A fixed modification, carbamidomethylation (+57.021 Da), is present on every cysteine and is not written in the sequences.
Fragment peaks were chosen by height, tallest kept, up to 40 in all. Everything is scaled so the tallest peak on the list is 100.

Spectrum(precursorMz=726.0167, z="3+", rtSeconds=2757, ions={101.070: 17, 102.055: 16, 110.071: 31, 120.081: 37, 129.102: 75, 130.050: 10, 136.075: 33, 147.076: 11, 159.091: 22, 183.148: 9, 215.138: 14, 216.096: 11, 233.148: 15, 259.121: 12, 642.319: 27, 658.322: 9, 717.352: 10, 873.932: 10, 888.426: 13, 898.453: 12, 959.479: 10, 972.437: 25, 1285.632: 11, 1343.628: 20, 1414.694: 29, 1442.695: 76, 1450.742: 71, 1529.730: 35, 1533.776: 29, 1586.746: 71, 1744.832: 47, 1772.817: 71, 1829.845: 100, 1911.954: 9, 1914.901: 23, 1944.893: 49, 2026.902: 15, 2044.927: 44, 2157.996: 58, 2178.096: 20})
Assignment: PRSCPSAGTRCLVSGWGNTL (confidence 90%)
Modified residues: only the fixed ones | Chemical formula: C90H146N30O29S2 | Calculated monoisotopic mass: 2175.0313 Da | Error: -1.4 ppm | Share of listed intensity explained: 49% | Bond coverage: 8 of 19 | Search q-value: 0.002 | Protein's organism: Mus musculus | Order taken from the database: P1-L12
Assignments:
233.148: y(2) +TL
1343.628: b(12)
1442.695: b(13) +V
1529.730: b(14) +S
1586.746: b(15) +G
1772.817: b(16) +W
1829.845: b(17) +G
972.437: b(18)(2+) +N
2044.927: b(19) +T
215.138: y(2)-18
2026.902: b(19)-18
1414.694: a(13)
1744.832: a(16)
216.096: int NT
159.091: immonium W

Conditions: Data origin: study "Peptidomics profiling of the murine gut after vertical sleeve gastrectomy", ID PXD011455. The sample was obtained from Mus musculus. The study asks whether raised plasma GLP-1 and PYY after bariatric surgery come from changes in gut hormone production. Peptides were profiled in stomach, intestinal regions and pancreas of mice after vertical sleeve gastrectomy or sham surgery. The sample: extract: 80% acetonitrile supernatant, HLB solid phase extraction, reduced and alkylated peptides. The analysis was done without digesting the sample with a protease. Note that the instrument was Q Exactive.